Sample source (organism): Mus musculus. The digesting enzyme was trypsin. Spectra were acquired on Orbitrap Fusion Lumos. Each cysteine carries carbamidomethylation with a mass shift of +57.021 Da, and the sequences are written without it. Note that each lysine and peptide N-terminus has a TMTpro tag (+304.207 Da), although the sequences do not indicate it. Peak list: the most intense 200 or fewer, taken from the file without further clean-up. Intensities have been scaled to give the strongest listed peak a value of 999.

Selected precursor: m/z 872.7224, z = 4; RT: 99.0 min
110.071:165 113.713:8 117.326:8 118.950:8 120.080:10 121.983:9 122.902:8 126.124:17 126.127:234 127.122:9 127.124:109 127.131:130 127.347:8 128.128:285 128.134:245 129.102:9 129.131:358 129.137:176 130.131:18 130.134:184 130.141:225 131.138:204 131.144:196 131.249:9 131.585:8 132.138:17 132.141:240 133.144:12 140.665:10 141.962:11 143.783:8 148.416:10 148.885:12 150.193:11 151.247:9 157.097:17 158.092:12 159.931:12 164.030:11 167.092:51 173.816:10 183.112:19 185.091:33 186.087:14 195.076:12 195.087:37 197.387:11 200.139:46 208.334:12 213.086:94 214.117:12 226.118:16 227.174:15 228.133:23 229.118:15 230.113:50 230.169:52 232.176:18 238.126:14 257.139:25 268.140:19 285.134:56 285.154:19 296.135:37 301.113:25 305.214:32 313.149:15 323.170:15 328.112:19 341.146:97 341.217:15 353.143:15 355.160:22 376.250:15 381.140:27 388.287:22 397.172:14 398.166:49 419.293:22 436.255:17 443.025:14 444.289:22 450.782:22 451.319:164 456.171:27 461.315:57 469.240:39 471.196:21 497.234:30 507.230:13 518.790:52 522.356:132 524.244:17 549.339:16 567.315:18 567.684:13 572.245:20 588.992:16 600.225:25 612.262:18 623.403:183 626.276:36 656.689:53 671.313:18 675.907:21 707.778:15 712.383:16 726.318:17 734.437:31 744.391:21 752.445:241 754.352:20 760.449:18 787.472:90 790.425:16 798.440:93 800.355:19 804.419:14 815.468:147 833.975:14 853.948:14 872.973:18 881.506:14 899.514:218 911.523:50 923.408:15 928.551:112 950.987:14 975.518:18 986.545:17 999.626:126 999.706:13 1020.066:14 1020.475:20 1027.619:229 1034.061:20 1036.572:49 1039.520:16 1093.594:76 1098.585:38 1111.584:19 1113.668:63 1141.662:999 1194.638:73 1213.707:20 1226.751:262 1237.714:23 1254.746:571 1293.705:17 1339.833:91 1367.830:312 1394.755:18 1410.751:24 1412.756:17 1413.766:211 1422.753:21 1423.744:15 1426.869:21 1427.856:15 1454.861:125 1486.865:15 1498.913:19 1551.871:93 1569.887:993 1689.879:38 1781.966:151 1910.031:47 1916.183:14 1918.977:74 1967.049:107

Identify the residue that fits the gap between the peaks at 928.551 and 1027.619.
Spacing 99.068 -> valine (V), residue mass 99.068.

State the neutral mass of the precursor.
Result 3486.860 Da; calc: (m/z − 1.00728) × 4.

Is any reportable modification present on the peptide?
No, there is none to report.

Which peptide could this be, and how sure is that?
1) RPQELVNLLSDPDQGVEVTGHFETAK - very strong

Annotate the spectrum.
110.071 = H immonium; 120.080 = F immonium; 126.124 = reporter; 126.127 = reporter; 127.122 = reporter; 127.124 = reporter; 127.131 = reporter; 128.128 = reporter; 128.134 = reporter; 129.102 = internal GV-CO; 129.131 = reporter; 129.137 = reporter; 130.131 = reporter; 130.134 = reporter; 130.141 = reporter; 131.138 = reporter; 131.144 = reporter; 132.138 = reporter; 132.141 = reporter; 133.144 = reporter; 157.097 = internal GV; 158.092 = internal QG-CO; 167.092 = internal GH-CO; 185.091 = internal DP-CO; 186.087 = internal QG; 195.087 = internal GH; 200.139 = internal NL-CO; 213.086 = internal DP; 214.117 = internal VN; 226.118 = internal PQ; 227.174 = internal LL; 228.133 = internal NL; 229.118 = internal VE; 257.139 = internal HF-CO; 285.134 = internal HF; 285.154 = internal QGV; 296.135 = internal TGH; 301.113 = internal DQG; 305.214 = whole tag; 328.112 = internal DPD; 341.146 = internal PDQ; 341.217 = internal NLL; 355.160 = internal PQE; 398.166 = internal PDQG; 451.319 = y1; 456.171 = internal DPDQ; 461.315 = b1; 471.196 = internal GHFE; 497.234 = internal PDQGV; 518.790 = y6^2+; 522.356 = y2; 567.315 = internal PQELV; 623.403 = y3; 626.276 = internal PDQGVE; 675.907 = b9-NH3^2+; 734.437 = y4-H2O; 752.445 = y4; 787.472 = a4; 798.440 = b4-NH3; 815.468 = b4; 833.975 = b12^2+; 853.948 = y13^2+; 881.506 = y5-H2O; 899.514 = y5; 911.523 = b5-NH3; 928.551 = b5; 950.987 = y15-H2O^2+; 975.518 = b15-NH3^2+; 999.626 = a6; 1027.619 = b6; 1036.572 = y6; 1093.594 = y7; 1113.668 = a7; 1141.662 = b7; 1194.638 = y8; 1226.751 = a8; 1237.714 = b8-NH3; 1254.746 = b8; 1293.705 = y9; 1339.833 = a9; 1367.830 = b9; 1422.753 = y10; 1426.869 = a10; 1454.861 = b10; 1551.871 = b11-H2O; 1569.887 = b11; 1689.879 = y13-NH3; 1781.966 = b13; 1910.031 = b14; 1918.977 = y15; 1967.049 = b15

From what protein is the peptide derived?
Inter-alpha-trypsin inhibitor heavy chain H4 (ITIH4, Q3T052, Bos taurus), residues 738 to 763.

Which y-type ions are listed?
y1, y2, y3, y4, y5, y6, y7, y8, y9, y10, y13 and y15.

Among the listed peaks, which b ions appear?
b1, b4, b5, b6, b7, b8, b9, b10, b11, b12, b13, b14 and b15.

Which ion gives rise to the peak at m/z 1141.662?
m/z 1141.662, ion b7, the first 7 residues (RPQELVN), charge 1+.